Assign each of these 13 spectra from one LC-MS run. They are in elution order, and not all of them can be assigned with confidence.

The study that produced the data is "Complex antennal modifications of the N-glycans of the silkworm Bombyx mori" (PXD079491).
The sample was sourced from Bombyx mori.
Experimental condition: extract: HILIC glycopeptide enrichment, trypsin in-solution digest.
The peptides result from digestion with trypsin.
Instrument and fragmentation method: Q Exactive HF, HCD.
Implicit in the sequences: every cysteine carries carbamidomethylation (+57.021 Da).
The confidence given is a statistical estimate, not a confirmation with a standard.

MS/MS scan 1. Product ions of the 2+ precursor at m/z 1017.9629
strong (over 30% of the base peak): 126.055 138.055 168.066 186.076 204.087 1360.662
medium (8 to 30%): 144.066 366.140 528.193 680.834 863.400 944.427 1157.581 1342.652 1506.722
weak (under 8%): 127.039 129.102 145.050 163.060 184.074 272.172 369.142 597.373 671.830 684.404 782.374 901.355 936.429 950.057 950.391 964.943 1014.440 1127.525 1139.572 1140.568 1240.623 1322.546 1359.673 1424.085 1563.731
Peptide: ETN(+876.32)ESHILSK selected as M+1
Match confidence: probable
Annotation:
  204.09 HexNAc
  138.06 HexNAc fragment
  1360.66 Y1
  168.07 HexNAc-2H2O
  186.08 HexNAc-H2O
  944.43 Y4^2
  366.14 HexHexNAc
  1506.72 Y1+Fuc
  863.40 Y3^2
  1157.58 Y0
  144.07 HexNAc fragment
  528.19 Hex2HexNAc
  680.83 Y1^2
  782.37 Y2^2
  129.10 y1-H2O
  684.40 y6
  1563.73 Y2
  597.37 y5

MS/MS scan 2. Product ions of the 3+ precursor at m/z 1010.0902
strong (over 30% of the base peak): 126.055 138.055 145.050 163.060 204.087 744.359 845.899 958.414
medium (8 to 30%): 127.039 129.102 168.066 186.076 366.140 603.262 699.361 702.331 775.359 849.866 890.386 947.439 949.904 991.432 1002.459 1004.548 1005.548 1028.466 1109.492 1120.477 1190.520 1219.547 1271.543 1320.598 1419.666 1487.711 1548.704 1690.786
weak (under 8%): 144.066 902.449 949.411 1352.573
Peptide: no confident match

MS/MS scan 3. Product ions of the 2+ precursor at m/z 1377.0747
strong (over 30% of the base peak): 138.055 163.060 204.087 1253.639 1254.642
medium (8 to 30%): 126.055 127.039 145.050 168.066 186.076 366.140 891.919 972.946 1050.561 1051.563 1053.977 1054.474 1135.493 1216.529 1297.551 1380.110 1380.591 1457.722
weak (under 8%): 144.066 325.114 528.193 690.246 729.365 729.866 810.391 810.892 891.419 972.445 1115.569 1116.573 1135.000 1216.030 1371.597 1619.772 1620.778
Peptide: no confident match

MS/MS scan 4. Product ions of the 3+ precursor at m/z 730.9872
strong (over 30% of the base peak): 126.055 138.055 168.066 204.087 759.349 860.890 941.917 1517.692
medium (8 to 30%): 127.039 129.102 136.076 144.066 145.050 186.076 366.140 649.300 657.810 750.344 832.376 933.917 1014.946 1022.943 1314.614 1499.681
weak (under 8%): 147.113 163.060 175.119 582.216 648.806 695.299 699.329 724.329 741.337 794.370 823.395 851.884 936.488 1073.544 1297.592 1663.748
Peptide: EEADHLVN(+876.32)MTR
Match confidence: probable
Annotation:
  138.06 HexNAc fragment
  759.35 Y1^2
  204.09 HexNAc
  1517.69 Y1
  941.92 Y3^2
  168.07 HexNAc-2H2O
  860.89 Y2^2
  186.08 HexNAc-H2O
  832.38 Y1+Fuc^2
  1022.94 Y4^2
  366.14 HexHexNAc
  1314.61 Y0
  933.92 Y2+Fuc^2
  144.07 HexNAc fragment
  657.81 Y0^2
  175.12 y1
  695.30 b6
  582.22 b5
  1663.75 Y1+Fuc
  794.37 b7

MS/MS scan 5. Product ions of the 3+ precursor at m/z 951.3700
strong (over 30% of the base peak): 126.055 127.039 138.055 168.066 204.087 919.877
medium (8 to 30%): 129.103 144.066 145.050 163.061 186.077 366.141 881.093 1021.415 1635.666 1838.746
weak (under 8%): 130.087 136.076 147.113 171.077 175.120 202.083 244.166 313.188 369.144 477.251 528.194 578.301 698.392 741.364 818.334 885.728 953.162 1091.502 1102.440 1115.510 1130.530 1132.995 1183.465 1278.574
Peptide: SNEDDYGN(+1216.42)YTCGLK
Match confidence: probable
Annotation:
  204.09 HexNAc
  138.06 HexNAc fragment
  919.88 Y1^2
  168.07 HexNAc-2H2O
  186.08 HexNAc-H2O
  1838.75 Y1
  366.14 HexHexNAc
  1635.67 Y0
  144.07 HexNAc fragment
  129.10 y1-H2O
  1021.42 Y2^2
  528.19 Hex2HexNAc
  1102.44 Y3^2
  147.11 y1
  136.08 imm(Y)
  202.08 b2
  818.33 Y0^2
  1183.47 Y4^2
  578.30 y5
  741.36 y6
  130.09 y1-NH3
  477.25 y4

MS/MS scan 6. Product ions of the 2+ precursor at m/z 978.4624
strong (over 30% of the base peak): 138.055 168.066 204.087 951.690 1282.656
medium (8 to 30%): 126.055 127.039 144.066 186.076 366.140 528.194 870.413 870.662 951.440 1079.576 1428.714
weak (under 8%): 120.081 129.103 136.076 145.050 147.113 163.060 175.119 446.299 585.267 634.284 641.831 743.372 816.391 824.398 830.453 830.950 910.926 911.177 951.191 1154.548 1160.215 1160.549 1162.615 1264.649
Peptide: DAFSNVTVVK carrying about 876 Da of N-glycan of unsettled composition
Match confidence: probable
Annotation:
  1282.66 Y1
  204.09 HexNAc
  138.06 HexNAc fragment
  168.07 HexNAc-2H2O
  1428.71 Y1+Fuc
  186.08 HexNAc-H2O
  366.14 HexHexNAc
  1079.58 Y0
  144.07 HexNAc fragment
  528.19 Hex2HexNAc
  129.10 y1-H2O
  824.40 Y3^2
  743.37 Y2^2
  634.28 b6
  446.30 y4
  147.11 y1
  641.83 Y1^2
  816.39 b8-H2O
  120.08 imm(F)

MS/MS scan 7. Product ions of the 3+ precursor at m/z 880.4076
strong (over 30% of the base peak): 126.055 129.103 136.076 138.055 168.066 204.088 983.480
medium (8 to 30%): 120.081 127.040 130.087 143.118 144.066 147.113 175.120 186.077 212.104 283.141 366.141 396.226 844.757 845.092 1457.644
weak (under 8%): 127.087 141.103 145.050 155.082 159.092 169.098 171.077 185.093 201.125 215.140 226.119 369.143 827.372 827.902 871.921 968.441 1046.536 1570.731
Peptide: no peptide assigned

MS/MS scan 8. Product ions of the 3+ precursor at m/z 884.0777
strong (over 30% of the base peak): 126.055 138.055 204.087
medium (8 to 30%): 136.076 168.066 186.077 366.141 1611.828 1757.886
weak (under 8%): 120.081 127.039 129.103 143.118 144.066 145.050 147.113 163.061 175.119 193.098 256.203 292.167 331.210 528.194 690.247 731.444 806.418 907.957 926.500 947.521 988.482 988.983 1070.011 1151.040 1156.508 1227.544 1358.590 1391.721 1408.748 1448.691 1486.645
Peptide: YANITDSSIIGVR, glycosylated (about 1241 Da of glycan, composition uncertain)
Match confidence: probable
Annotation:
  204.09 HexNAc
  138.06 HexNAc fragment
  1611.83 Y1
  168.07 HexNAc-2H2O
  186.08 HexNAc-H2O
  366.14 HexHexNAc
  1757.89 Y1+Fuc
  136.08 imm(Y)
  144.07 HexNAc fragment
  1408.75 Y0
  806.42 Y1^2
  947.52 y9
  988.98 Y3^2
  528.19 Hex2HexNAc
  175.12 y1
  1070.01 Y4^2
  907.96 Y2^2
  731.44 y7
  331.21 y3
  1151.04 Y5^2

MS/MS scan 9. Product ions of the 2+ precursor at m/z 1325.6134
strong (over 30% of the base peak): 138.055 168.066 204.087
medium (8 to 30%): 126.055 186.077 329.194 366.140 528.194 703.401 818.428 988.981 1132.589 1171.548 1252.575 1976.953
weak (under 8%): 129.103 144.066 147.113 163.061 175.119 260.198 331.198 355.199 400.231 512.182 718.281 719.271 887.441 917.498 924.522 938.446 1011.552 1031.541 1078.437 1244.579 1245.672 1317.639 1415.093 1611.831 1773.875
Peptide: EGPMNLTNVDGSEAVLK with an N-glycan of about 876 Da, composition not settled
Match confidence: probable
Annotation:
  204.09 HexNAc
  138.06 HexNAc fragment
  168.07 HexNAc-2H2O
  1252.58 Y4^2
  186.08 HexNAc-H2O
  366.14 HexHexNAc
  528.19 Hex2HexNAc
  1132.59 y11
  818.43 y8
  1171.55 Y3^2
  988.98 Y1^2
  703.40 y7
  1976.95 Y1
  1031.54 y10
  144.07 HexNAc fragment
  1773.88 Y0
  260.20 y2
  887.44 Y0^2
  129.10 y1-H2O
  917.50 y9
  512.18 b5-NH3
  938.45 b9-H2O
  147.11 y1
  1245.67 y12

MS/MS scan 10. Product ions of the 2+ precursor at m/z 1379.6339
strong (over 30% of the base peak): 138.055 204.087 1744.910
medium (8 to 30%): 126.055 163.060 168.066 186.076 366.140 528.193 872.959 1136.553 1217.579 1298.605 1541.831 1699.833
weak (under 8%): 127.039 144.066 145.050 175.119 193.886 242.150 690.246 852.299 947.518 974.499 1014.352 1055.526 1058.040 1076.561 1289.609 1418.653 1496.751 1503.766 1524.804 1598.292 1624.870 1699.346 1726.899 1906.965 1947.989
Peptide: no peptide assigned

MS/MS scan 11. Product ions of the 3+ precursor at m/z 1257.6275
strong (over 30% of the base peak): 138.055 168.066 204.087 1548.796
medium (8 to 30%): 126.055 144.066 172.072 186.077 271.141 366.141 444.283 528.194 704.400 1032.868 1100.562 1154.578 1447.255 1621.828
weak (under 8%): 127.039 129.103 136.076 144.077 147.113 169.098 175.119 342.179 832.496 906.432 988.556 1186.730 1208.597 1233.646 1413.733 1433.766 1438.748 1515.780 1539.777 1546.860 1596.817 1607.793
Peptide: NGVASSLNYVDLNGTSDQLLKPYPSLK, glycosylated (about 876 Da of glycan, composition uncertain), taking the precursor as the M+1 isotope peak
Match confidence: probable
Annotation:
  204.09 HexNAc
  138.06 HexNAc fragment
  1548.80 Y1^2
  168.07 HexNAc-2H2O
  186.08 HexNAc-H2O
  366.14 HexHexNAc
  1621.83 Y1+Fuc^2
  704.40 y6
  271.14 b3
  528.19 Hex2HexNAc
  172.07 b2
  144.07 HexNAc fragment
  1154.58 Y3^3
  444.28 y4
  1100.56 Y2^3
  1447.26 Y0^2
  1032.87 Y1^3
  832.50 y7
  136.08 imm(Y)
  129.10 y1-H2O
  1208.60 Y4^3
  342.18 b4
  1546.86 y14
  906.43 b9
  144.08 a2
  1186.73 y10
  147.11 y1

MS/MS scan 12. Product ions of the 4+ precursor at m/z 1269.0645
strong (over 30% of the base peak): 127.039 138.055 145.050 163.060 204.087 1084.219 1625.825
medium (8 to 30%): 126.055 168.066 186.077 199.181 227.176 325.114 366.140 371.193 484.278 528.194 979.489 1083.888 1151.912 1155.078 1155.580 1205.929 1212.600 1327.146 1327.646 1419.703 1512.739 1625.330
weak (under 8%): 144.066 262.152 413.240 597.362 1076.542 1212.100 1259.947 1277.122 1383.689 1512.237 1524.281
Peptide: unknown

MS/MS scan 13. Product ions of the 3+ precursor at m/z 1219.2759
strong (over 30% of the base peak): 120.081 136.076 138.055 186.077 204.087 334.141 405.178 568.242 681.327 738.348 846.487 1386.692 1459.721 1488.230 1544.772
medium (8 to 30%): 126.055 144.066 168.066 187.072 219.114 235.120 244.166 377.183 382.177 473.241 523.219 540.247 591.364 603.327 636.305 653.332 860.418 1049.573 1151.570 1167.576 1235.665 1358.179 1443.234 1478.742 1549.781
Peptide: no reliable match